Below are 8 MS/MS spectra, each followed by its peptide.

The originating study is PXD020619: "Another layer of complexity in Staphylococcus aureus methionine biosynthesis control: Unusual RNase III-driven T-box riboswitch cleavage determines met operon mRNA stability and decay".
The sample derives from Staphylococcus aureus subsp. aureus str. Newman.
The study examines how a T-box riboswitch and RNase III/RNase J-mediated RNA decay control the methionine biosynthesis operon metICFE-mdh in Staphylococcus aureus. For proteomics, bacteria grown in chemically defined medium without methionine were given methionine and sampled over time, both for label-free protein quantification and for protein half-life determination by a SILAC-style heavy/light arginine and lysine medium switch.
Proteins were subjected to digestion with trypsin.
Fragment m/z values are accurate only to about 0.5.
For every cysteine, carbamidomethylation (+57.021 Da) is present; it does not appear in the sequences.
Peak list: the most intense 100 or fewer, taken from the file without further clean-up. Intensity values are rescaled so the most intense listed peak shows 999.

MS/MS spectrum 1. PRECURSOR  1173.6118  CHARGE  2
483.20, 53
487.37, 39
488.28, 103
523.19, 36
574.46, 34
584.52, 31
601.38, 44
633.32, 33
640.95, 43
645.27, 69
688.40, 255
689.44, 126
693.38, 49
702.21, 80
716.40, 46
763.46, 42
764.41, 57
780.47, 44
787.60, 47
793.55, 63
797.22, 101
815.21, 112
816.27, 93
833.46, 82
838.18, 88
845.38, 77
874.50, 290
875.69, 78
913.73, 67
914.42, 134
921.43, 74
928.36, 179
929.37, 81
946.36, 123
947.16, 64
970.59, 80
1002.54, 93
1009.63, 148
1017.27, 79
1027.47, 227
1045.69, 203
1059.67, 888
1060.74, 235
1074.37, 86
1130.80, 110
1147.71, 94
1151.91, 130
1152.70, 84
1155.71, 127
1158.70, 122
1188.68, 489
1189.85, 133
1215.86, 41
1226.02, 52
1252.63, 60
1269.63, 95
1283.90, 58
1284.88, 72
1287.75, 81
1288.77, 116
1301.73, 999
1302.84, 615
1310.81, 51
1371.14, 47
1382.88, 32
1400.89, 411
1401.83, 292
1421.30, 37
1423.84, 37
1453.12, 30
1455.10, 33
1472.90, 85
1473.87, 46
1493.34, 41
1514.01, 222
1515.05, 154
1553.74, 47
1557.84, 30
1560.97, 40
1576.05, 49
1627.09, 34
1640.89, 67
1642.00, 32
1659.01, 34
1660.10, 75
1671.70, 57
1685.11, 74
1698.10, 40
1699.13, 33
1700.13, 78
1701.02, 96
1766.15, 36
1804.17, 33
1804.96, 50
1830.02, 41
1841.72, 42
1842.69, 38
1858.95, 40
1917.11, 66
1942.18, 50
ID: LSTTDEGELVIEGQSVSLGYLK[Label:13C(6)15N(2)]
Confidence: 99%
Not ruled out: none
Chemical formula: C96[13C]6H168N22[15N]2O38 | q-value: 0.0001 | Residues the ladder does not order: L1-E6, G7-E8, G19-K22
Explained peaks: 1301.73 is y12, 1059.67 is y10, 1302.84 is y12+i, 1188.68 is y11, 1400.89 is y13, 1401.83 is y13+i, 874.50 is y8, 688.40 is y6, 1060.74 is y10+i, 1027.47 is b10-18, 1514.01 is y14, 1045.69 is b10, 928.36 is b9-18, 1515.05 is y14+i, 1189.85 is y11+i, 689.44 is y6+i, 946.36 is b9, 1158.70 is b11, 815.21 is b8-18, 488.28 is y4, 1701.02 is y16+i, 1269.63 is b12-18, 1002.54 is y9, 1472.90 is b14, 833.46 is b8, 929.37 is b9-18+i, 1287.75 is b12, 875.69 is y8+i, 1700.13 is y16, 1284.88 is y12-17, 1640.89 is b16-18, 1283.90 is y12-18, 787.60 is y7, 1473.87 is b14+i, 601.38 is y5, 1858.95 is b18, 1659.01 is b16, 1382.88 is y13-18, 1642.00 is b16-18+i, 584.52 is y5-17

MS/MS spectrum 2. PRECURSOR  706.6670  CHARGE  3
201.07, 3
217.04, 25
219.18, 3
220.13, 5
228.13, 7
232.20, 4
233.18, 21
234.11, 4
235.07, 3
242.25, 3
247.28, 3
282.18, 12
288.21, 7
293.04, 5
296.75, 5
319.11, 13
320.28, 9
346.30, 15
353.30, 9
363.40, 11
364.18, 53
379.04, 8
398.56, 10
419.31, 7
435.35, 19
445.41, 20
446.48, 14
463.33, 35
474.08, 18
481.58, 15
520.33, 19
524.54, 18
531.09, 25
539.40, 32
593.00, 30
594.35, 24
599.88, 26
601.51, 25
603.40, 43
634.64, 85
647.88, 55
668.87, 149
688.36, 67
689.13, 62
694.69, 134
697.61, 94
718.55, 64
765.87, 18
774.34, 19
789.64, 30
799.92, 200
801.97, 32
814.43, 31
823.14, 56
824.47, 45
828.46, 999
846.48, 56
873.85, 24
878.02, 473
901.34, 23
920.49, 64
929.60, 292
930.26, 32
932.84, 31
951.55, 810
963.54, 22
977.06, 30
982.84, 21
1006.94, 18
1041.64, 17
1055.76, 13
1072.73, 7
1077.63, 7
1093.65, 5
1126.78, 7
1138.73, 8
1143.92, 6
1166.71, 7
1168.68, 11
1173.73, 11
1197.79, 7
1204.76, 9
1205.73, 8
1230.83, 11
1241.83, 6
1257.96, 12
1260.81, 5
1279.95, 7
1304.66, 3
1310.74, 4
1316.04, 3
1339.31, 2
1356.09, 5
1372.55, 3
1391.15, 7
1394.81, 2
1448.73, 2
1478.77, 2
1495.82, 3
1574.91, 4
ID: SEFVGYVMQNPNHMISEK[Label:13C(6)15N(2)]
Confidence: 99%
Not ruled out: none
Chemical formula: C86[13C]6H140N22[15N]2O29S2 | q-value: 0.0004 | Residues the ladder does not order: S1-E2, P11-K18
Explained peaks: 828.46 is y14^2, 951.55 is y16^2, 878.02 is y15^2, 799.92 is y13^2, 668.87 is y11^2, 634.64 is y16^3, 718.55 is y12^2, 364.18 is b3, 603.40 is y10^2, 463.33 is b4, 539.40 is y9^2, 217.04 is b2, 594.35 is y10-18^2, 963.54 is y8

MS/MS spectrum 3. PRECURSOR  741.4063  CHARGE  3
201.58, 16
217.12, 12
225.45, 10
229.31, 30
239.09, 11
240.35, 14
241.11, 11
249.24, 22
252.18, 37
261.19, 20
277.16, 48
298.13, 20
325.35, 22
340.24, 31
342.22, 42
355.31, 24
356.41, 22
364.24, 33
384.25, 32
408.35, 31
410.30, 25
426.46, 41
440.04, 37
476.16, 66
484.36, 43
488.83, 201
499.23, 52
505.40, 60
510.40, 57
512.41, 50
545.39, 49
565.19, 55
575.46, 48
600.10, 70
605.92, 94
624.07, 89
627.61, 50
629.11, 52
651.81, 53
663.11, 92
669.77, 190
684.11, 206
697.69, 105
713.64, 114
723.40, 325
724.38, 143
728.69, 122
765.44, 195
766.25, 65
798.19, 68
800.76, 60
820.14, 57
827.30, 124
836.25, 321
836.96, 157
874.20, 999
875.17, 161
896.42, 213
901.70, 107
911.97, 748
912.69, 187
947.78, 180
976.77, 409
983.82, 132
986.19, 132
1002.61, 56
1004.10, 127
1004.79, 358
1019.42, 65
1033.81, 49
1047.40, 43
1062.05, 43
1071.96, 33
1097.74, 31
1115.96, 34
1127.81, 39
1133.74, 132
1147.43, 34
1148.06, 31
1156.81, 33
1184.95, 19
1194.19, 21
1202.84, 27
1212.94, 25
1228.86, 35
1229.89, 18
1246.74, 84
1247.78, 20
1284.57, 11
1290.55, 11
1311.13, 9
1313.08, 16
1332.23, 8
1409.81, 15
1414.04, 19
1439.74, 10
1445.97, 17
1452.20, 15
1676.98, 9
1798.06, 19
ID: ESLTFDDVLLIPAQSDILPK[Label:13C(6)15N(2)]
Confidence: 99%
Not ruled out: none
Chemical formula: C95[13C]6H164N20[15N]2O33 | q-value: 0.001 | Residues the ladder does not order: L3-T4, F5-D6, D7-L9, P12-L18, P19-K20
Explained peaks: 976.77 is y9, 896.42 is y16^2, 488.83 is y9^2, 765.44 is y14^2, 1133.74 is b10, 986.19 is b18^2, 624.07 is b11^2, 1246.74 is b11, 1002.61 is b9-18, 545.39 is y10^2, 575.46 is y5-18, 1047.40 is y19^2, 252.18 is y2, 1202.84 is y11, 1247.78 is b11+i, 217.12 is b2

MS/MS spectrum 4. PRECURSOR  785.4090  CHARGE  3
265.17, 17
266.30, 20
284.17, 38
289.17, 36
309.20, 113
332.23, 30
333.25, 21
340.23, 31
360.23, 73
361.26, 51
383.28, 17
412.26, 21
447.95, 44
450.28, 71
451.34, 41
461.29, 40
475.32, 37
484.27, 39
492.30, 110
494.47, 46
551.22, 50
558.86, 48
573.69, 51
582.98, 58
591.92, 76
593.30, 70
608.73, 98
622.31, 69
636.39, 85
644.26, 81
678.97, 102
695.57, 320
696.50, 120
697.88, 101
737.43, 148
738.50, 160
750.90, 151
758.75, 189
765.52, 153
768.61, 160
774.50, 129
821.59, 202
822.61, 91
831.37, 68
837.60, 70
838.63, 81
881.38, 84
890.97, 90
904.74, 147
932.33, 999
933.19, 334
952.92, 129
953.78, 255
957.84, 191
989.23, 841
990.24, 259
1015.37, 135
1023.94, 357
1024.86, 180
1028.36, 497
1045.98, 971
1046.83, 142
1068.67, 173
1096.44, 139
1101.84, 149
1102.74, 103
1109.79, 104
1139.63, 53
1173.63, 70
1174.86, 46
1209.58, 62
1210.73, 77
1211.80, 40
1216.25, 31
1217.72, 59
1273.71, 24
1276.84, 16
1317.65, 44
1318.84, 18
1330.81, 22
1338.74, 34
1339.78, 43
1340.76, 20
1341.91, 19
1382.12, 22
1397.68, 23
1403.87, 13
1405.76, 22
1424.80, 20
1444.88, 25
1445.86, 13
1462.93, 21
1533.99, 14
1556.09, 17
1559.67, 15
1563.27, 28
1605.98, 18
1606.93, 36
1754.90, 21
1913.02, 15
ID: YTINPAITHGISEYVGSIEPGK[Label:13C(6)15N(2)]
Confidence: 90%
Not ruled out: none
Chemical formula: C100[13C]6H164N24[15N]2O34 | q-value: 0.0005 | Residues the ladder does not order: P5-G10, S12-E13, Y14-V15, G16-E19, P20-K22
Explained peaks: 932.33 is y18^2, 1045.98 is y20^2, 989.23 is y19^2, 1023.94 is b19^2, 695.57 is y7, 821.59 is b15-18^2, 957.84 is y9, 1068.67 is b10, 1096.44 is y21^2, 696.50 is y7+i, 309.20 is y3, 492.30 is b4, 644.26 is y12^2, 1173.63 is y11, 475.32 is b4-17, 1397.68 is b13, 1462.93 is y14-18, 265.17 is b2

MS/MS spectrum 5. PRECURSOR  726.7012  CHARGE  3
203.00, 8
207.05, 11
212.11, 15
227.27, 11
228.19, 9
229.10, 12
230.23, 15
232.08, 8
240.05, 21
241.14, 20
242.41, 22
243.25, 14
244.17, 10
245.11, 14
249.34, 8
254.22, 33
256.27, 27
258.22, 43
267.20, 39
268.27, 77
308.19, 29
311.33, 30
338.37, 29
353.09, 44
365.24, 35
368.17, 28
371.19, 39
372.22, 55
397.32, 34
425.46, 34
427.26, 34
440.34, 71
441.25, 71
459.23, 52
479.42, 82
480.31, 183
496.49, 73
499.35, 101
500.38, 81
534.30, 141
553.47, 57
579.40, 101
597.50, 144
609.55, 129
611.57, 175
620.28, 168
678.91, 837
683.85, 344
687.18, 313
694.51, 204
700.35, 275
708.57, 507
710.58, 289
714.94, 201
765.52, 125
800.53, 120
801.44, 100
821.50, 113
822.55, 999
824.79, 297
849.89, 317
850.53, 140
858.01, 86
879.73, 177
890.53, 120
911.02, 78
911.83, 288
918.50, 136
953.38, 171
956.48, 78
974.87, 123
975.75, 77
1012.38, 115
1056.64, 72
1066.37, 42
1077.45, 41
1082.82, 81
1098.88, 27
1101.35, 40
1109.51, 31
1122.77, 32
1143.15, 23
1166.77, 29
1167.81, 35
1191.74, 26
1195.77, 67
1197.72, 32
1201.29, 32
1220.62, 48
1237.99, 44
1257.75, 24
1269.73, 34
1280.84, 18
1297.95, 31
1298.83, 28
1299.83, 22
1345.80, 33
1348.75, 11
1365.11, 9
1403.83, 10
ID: K[Label:13C(6)15N(2)]MNPEGMIFSNVGADVPVEK[Label:13C(6)15N(2)]
Confidence: 99%
Not ruled out: none
Chemical formula: C82[13C]12H152N20[15N]4O30S2 | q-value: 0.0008 | Residues the ladder does not order: K1-M2, N3-P4, E5-I8, S10-N11, P17-K20
Explained peaks: 822.55 is y8, 678.91 is b12^2, 849.89 is b16^2, 694.51 is y6, 480.31 is y4, 620.28 is b11-18^2, 765.52 is y7, 800.53 is b15^2, 1012.38 is b19^2 or y19-18^2, 579.40 is y5, 479.42 is b4, 268.27 is b2, 1056.64 is b9, 267.20 is y2-17, 1269.73 is y12, 1122.77 is y11, 1257.75 is b11

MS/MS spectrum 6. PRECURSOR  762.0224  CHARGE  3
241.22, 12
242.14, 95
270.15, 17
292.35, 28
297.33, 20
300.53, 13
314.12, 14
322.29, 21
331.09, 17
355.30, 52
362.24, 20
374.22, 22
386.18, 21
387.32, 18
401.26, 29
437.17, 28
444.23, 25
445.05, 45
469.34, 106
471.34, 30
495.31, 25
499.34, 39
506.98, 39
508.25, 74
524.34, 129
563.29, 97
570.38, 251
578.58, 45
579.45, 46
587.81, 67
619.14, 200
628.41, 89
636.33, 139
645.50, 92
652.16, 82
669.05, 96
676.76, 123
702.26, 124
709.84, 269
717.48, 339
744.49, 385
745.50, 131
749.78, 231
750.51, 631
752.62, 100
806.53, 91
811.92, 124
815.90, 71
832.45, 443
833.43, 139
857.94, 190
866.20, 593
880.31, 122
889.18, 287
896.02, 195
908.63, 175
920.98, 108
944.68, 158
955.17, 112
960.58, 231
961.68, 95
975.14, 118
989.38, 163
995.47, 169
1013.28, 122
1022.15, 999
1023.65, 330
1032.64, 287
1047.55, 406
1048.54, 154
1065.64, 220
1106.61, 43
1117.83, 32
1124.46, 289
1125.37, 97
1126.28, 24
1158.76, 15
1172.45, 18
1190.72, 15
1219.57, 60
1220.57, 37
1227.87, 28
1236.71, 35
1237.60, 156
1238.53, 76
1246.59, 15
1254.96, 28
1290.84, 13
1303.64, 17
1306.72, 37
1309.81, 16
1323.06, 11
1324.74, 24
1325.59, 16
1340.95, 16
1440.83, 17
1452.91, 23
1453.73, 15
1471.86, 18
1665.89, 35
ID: GYSAEQMVEELSQDFTNISK[Label:13C(6)15N(2)]
Confidence: 99%
Not ruled out: none
Chemical formula: C91[13C]6H150N22[15N]2O37S | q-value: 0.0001 | Residues the ladder does not order: G1-Y2, A4-E5, M7-V8
Explained peaks: 1022.15 is b18^2, 750.51 is y13-18^2, 832.45 is y7, 1047.55 is y9, 717.48 is y6, 1023.65 is y18-18^2, 1124.46 is b10, 1032.64 is y18^2, 889.18 is y15^2, 709.84 is y12^2, 570.38 is y5, 960.58 is y8, 1065.64 is b19^2, 619.14 is b11^2 or b6-17, 857.94 is b15^2, 908.63 is b16^2, 995.47 is b9, 989.38 is y17^2, 944.68 is y16-18^2, 1237.60 is b11, 1048.54 is y9+i, 636.33 is b6, 833.43 is y7+i, 524.34 is y9^2, 1013.28 is b18-18^2, 469.34 is y4, 1125.37 is b10+i, 961.68 is y8+i, 242.14 is y2, 645.50 is y11^2, 1238.53 is b11+i, 508.25 is b5, 815.90 is y14-18^2, 1219.57 is b11-18, 355.30 is y3, 1324.74 is b12, 1325.59 is b12+i

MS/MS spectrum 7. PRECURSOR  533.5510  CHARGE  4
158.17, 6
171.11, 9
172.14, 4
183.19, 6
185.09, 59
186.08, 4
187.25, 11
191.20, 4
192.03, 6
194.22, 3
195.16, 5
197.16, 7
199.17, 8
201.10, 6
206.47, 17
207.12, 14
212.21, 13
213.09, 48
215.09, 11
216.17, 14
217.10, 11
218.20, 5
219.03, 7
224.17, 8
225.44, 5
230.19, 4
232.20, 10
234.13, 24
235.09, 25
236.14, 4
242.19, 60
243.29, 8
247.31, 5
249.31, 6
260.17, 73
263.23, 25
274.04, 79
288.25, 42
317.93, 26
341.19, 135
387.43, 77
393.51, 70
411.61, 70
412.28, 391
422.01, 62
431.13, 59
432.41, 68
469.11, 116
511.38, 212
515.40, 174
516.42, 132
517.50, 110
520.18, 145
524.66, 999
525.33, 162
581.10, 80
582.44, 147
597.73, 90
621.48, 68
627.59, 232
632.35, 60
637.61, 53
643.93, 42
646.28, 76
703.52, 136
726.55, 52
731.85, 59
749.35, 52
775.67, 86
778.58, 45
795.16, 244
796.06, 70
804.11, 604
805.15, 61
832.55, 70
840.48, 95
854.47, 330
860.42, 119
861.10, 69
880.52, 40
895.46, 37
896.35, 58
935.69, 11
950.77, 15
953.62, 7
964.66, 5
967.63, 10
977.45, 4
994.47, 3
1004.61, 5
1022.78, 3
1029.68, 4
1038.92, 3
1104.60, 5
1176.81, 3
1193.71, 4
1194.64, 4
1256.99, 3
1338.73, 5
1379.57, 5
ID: DK[Label:13C(6)15N(2)]AAK[Label:13C(6)15N(2)]PELAHTLNGSGLAVGR[Label:13C(6)15N(4)]
Confidence: 99%
Not ruled out: none
Chemical formula: C72[13C]18H153N21[15N]8O29 | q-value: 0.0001 | Residues the ladder does not order: D1-L12
Explained peaks: 804.11 is b16^2, 412.28 is y4, 795.16 is b16-18^2, 627.59 is y19^3 or b6, 525.33 is y5, 582.44 is y6, 703.52 is b13^2, 341.19 is y3, 860.42 is b17^2 or y17-18^2, 840.48 is y9, 597.73 is b18^3 or y18-18^3, 775.67 is b15^2, 242.19 is y2, 185.09 is y1, 731.85 is b14^2, 726.55 is y8, 263.23 is y5^2, 235.09 is b2-17, 234.13 is b2-18

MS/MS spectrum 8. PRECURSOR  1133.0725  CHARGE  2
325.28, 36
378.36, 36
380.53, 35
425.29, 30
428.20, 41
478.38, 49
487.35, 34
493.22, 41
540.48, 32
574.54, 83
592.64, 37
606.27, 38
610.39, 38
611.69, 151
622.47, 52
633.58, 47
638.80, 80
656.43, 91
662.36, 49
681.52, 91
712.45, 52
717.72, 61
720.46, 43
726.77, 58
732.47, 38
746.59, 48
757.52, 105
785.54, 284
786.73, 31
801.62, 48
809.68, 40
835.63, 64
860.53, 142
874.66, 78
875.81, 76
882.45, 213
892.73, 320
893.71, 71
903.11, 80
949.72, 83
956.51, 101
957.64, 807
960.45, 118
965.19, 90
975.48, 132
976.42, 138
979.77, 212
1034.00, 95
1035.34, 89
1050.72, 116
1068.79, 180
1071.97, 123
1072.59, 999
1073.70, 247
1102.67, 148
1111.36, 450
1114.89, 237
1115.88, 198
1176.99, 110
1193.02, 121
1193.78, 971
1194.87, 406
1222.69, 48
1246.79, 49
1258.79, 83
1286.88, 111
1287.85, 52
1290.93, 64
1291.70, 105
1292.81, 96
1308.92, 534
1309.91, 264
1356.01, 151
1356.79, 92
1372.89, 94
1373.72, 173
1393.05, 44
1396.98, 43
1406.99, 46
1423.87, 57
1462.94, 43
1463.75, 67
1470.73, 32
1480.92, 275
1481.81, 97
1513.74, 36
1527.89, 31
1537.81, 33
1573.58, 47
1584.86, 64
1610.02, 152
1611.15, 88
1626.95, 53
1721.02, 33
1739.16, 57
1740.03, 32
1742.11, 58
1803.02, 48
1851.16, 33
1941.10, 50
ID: VFNR[Label:13C(6)15N(4)]EEGDDTLSPGVNQLVR[Label:13C(6)15N(4)]
Confidence: 99%
Not ruled out: none
Chemical formula: C83[13C]12H153N21[15N]8O34 | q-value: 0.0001 | Residues the ladder does not order: V1-R4, T10-L11, N16-R20
Explained peaks: 1072.59 is b9, 1193.78 is y11, 957.64 is b8, 1308.92 is y12, 1194.87 is y11+i, 892.73 is y8, 785.54 is b6, 1480.92 is y14, 1309.91 is y12+i, 1073.70 is b9+i, 979.77 is y9, 1373.72 is b12, 1610.02 is y15, 1286.88 is b11, 757.52 is a6, 1481.81 is y14+i, 656.43 is b5, 1611.15 is y15+i, 1258.79 is a11, 874.66 is y8-18, 893.71 is y8+i, 1290.93 is y12-18, 1423.87 is y13, 1739.16 is y16, 1626.95 is b15, 622.47 is y5-17, 1287.85 is b11+i, 1406.99 is y13-17, 1462.94 is y14-18, 380.53 is y3-17, 1721.02 is y16-18, 1851.16 is b17-18, 1740.03 is y16+i, 1470.73 is b13, 786.73 is b6+i, 1527.89 is b14